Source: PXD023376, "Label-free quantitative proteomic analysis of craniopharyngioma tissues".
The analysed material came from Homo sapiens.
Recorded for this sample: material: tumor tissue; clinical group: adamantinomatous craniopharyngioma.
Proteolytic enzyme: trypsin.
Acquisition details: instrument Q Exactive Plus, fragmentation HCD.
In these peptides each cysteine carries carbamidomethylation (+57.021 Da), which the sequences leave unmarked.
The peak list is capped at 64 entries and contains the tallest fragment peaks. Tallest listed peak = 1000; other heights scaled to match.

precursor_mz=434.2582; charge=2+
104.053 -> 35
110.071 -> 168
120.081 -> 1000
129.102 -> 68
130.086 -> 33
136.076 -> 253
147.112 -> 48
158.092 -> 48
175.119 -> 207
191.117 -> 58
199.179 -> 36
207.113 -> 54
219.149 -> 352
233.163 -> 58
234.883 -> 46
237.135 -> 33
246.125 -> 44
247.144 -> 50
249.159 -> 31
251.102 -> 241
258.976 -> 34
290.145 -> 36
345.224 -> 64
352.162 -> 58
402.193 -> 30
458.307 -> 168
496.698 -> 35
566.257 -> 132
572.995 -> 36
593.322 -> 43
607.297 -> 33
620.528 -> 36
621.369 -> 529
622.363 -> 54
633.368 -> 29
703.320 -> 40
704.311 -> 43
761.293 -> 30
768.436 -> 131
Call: VFYIGLR, 99%
Modifications: none | Molecular formula: C43H66N10O9 | Intensity explained: 63% | Neutral mass: 866.502 Da
Peaks accounted for: [(120.081, "immonium F"), (136.076, "immonium Y"), (158.092, "y1-NH3"), (175.119, "y1"), (219.149, "a2"), (247.144, "b2"), (345.224, "y3"), (458.307, "y4"), (621.369, "y5"), (768.436, "y6")]